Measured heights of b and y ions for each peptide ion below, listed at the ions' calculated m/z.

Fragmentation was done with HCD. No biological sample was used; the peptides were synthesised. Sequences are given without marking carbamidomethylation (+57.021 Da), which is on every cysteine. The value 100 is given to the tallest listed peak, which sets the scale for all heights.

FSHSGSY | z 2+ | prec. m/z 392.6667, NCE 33
(182.081 100) (y1)
(235.108 1) (b2)
(269.113 16) (y2)
(372.167 22) (b3)
(459.199 10) (b4)
(516.220 11) (b5)
(550.226 5) (y5)
(603.252 14) (b6)
(637.258 12) (y6)

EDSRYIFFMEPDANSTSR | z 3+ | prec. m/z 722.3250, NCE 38
(175.119 16) (y1)
(262.151 7) (y2)
(363.199 6) (y3)
(424.199 15) (y8^2+)
(450.231 14) (y4)
(488.210 9) (b4)
(564.274 14) (y5)
(635.311 68) (y6)
(651.273 8) (b5)
(750.338 35) (y7)
(764.357 18) (b6)
(847.390 100) (y8)
(911.426 37) (b7)
(976.433 13) (y9)
(1058.494 30) (b8)
(1107.474 7) (y10)
(1189.535 7) (b9)
(1318.577 3) (b10)

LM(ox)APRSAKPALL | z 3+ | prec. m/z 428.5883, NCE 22
(132.102 10) (y1)
(245.186 3) (y2)
(261.127 16) (b2)
(332.164 3) (b3)
(476.801 12) (y9^2+)
(512.319 100) (y10^2+)
(520.289 9) (b10^2+)
(576.832 14) (b11^2+)
(585.837 62) (y11^2+)

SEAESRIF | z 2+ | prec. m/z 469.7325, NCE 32
(166.086 4) (y1)
(217.082 41) (b2)
(279.170 2) (y2)
(288.119 7) (b3)
(435.271 4) (y3)
(522.303 37) (y4)
(651.346 26) (y5)
(660.295 4) (b6)
(722.383 100) (y6)
(851.426 3) (y7)

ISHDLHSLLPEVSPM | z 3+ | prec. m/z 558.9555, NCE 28
(150.058 3) (y1)
(247.111 100) (y2)
(334.143 11) (y3)
(338.182 1) (b3)
(395.696 1) (b7^2+)
(452.238 5) (b8^2+)
(508.780 12) (b9^2+)
(557.306 4) (b10^2+)
(566.293 1) (b5)
(621.828 34) (b11^2+)
(671.362 13) (b12^2+)
(703.352 2) (b6)
(714.878 14) (b13^2+)
(790.384 1) (b7)
(885.475 2) (y8)
(903.468 7) (b8)
(1016.552 32) (b9)
(1242.648 3) (b11)